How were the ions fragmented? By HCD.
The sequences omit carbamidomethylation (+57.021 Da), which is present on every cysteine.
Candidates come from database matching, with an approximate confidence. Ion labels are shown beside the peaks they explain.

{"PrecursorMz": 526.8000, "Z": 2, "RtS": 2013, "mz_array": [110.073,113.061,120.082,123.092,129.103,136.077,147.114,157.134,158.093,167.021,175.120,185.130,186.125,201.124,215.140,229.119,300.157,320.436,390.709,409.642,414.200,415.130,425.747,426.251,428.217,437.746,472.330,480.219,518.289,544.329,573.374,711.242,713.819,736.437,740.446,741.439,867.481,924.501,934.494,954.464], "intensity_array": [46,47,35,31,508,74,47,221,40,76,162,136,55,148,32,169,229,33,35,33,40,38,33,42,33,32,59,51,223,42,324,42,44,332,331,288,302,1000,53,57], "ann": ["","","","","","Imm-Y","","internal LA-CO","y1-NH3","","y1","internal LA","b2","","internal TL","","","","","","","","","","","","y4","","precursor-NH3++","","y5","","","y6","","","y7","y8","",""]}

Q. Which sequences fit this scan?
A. KGMYTLLAR [very likely]

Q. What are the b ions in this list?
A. b2.

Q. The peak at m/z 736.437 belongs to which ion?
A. m/z 736.437 is identified as y6, representing the last 6 residues (YTLLAR), charge 1+.